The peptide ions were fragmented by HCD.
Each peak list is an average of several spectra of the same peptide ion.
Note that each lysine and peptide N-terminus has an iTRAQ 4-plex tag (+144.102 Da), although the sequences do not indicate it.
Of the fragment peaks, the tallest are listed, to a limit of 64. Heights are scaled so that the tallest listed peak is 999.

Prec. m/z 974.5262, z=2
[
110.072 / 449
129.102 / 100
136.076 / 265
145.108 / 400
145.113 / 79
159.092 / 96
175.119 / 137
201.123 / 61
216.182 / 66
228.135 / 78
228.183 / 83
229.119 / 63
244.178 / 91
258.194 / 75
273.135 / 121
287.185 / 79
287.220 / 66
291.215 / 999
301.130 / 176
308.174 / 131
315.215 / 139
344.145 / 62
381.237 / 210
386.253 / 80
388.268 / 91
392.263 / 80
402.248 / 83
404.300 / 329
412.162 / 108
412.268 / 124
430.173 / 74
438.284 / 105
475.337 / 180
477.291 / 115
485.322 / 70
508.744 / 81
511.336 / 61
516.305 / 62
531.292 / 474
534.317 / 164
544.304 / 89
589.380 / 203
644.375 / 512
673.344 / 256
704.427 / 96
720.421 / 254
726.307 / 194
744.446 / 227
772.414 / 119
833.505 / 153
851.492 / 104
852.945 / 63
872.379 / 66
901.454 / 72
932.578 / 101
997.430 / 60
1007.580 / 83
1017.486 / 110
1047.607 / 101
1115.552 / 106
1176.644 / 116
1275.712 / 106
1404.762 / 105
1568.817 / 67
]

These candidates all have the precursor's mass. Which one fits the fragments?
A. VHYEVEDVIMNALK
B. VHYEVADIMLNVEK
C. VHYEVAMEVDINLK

The answer is A, VHYEVEDVIMNALK.

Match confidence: 0.99
Matched peaks: 291.215 y1, 110.072 imm H, 145.108 whole tag, 404.300 y2, 136.076 imm Y, 673.344 b4, 720.421 y5, 381.237 b2, 589.380 y4, 475.337 y3, 301.130 internal-HY, 833.505 y6, 273.135 internal-HY-CO, 772.414 b5, 1176.644 y9, 412.162 internal-HYE-H2O, 1115.552 b8, 1275.712 y10, 1404.762 y11, 1047.607 y8, 932.578 y7, 244.178 b1, 544.304 b3, 508.744 b7^2+, 430.173 internal-HYE, 901.454 b6, 216.182 a1, 229.119 internal-EV, 852.945 y13^2+, 516.305 a3, 344.145 internal-VED, 201.123 internal-EV-CO